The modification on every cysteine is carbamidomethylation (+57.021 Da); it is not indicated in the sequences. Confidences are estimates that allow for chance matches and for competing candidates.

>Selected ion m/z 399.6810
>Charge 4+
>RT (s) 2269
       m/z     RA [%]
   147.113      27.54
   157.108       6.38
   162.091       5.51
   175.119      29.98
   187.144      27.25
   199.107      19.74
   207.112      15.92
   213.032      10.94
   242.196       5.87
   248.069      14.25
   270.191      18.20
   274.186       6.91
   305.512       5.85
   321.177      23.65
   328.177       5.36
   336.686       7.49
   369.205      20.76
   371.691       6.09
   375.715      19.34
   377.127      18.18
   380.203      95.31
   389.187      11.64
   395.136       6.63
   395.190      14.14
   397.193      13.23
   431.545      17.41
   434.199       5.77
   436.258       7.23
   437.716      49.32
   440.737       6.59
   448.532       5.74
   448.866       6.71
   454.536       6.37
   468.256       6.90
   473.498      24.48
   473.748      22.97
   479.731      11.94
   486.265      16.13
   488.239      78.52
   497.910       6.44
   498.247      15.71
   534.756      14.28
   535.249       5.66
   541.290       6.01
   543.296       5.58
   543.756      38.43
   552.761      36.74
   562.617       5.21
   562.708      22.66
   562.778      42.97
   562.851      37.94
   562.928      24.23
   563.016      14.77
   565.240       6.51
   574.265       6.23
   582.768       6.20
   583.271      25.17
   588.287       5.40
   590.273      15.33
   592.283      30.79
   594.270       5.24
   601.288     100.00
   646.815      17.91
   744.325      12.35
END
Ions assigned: 175.119: y1 | 336.686: y5(2+) | 380.203: y6(2+) | 437.716: y7(2+) | 488.239: y8(2+) | 552.761: y9(2+) | 601.288: y10(2+) | 454.536: y11(3+) | 395.136: b3 | 157.108: y1-H2O | 328.177: y5-NH3(2+) | 371.691: y6-NH3(2+) | 479.731: y8-NH3(2+) | 543.756: y9-H2O(2+) | 592.283: y10-H2O(2+) | 377.127: b3-H2O | 207.112: a2 | 248.069: int(SC)
Sequence: FSCPETDSHRFGR
ID confidence: confident
Calculated monoisotopic mass: 1594.6947 Da
Bonds covered: 8 of 12
Species: Homo sapiens
Observed mass: 1594.695 Da
Order taken from the database: F1-S2, H9-G12

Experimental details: Sample species: Homo sapiens. Recorded for this sample: strain: NB4; material: cells; medium: RPMI-1640; method: label-free nanoLC-MS/MS, Q Exactive, Top10 HCD. Proteins were subjected to digestion with trypsin. The method of fragmentation was HCD.